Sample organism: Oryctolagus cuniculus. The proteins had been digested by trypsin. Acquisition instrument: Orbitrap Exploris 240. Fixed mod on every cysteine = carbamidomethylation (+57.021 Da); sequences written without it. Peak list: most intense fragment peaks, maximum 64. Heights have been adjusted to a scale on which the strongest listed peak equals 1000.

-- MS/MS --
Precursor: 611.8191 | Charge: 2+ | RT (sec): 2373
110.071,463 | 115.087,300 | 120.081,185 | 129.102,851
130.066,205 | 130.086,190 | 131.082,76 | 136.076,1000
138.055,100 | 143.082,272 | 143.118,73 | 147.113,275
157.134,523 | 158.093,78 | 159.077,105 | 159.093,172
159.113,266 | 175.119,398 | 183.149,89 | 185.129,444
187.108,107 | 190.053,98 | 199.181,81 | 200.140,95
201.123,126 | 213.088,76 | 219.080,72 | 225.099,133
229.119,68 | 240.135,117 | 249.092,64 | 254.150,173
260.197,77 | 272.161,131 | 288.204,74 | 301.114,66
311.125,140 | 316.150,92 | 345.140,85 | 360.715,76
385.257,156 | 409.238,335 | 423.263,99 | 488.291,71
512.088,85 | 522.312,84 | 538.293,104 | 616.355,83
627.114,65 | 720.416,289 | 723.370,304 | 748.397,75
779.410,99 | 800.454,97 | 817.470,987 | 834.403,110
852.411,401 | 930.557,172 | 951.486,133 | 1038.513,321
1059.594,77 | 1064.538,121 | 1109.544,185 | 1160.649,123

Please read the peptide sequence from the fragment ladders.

With a charge of 2+, the precursor at m/z 611.8191 amounts to 1221.624 Da as a neutral molecule.

y series, read from the C-terminus, beginning at water plus a proton (19.018):
y1 147.113: +128.095 = K
y2 260.197: +113.084 = L/I
y3 423.263: +163.066 = Y
y4 538.293: +115.030 = D
y6 723.370: +185.077 = a gap that fits A + N, or G + Q (order open)
y7 852.411: +129.041 = E
y8 951.486: +99.075 = V
y9 1038.513: +87.027 = S
y10 1109.544: +71.031 = A
Mass difference, last y ion to MH+: 113.09 = L/I

Stepping through the b ions from the N-terminus, beginning from a proton (1.007):
b2 185.129: +184.122 = a gap that fits A + L/I (order open)
b3 272.161: +87.032 = S

Partial sequence: LASVE[gap 185.077]DYLK. I and L are not distinguished.

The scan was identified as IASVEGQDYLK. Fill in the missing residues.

185.077 Da is GQ, whose residues add up to 185.080.
The whole peptide comes to 1221.624 Da, against 1221.624 measured.

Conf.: confident, 99%
Peak labels: y1-H2O = 129.102, y1-NH3 = 130.086, imm. Y = 136.076, y1 = 147.113, a2 = 157.134, b2 = 185.129, b3-H2O = 254.150, y2 = 260.197, b3 = 272.161, internal GQD = 301.114, internal SVE = 316.150, y3 = 423.263, y4 = 538.293, y6 = 723.370, y7-H2O = 834.403, y7 = 852.411, y8 = 951.486, y9 = 1038.513, y10 = 1109.544
Further peaks fit a co-eluting peptide: AASDIAM[+15.9949]TELPPTHPIR [z=3] - b2 = 143.082, y1 = 175.119, y2 = 288.204, b4 = 345.140, y3 = 385.257, y4 = 522.312, y6 = 720.416, y7 = 817.470, y8 = 930.557, y9 = 1059.594, y10 = 1160.649